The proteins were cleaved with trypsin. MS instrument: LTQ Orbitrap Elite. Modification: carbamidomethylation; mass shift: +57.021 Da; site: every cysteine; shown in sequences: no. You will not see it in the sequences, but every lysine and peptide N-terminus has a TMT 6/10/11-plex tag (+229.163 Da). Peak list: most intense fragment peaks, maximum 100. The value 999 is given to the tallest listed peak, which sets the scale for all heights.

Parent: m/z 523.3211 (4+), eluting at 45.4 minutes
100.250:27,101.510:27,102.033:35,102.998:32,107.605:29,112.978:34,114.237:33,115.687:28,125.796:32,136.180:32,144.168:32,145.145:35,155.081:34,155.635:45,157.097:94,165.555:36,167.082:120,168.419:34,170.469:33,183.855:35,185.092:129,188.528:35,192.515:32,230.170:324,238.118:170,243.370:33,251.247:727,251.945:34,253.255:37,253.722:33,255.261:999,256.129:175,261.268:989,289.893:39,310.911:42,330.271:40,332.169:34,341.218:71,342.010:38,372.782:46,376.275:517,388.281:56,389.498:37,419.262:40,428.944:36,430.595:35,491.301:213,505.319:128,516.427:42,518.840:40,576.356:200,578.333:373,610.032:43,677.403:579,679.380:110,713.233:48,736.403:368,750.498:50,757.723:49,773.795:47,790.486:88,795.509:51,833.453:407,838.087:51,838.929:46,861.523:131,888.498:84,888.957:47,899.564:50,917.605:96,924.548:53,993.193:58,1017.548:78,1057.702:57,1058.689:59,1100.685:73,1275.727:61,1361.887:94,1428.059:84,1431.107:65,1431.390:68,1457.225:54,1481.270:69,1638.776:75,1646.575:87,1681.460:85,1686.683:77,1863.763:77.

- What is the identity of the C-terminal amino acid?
  The residue is lysine (K).

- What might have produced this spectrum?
  KKEPSPGTSDK
Estimated confidence: near certain

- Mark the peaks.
  376.275 [y1] | 491.301 [y2] | 578.333 [y3] | 679.380 [y4] | 736.403 [y5] | 833.453 [y6] | 1017.548 [y8] | 238.118 [internal PGT-H2O] | 256.129 [internal PGT] | 230.170 [intact tag]

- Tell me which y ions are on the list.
  y1, y2, y3, y4, y5, y6 and y8.

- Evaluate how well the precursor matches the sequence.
  Expected m/z 523.3211; deviation -0.1 ppm.

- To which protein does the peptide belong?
  Uncharacterized protein (MGAL_10B081404, A0A8B6EUJ0), residues 28 to 38.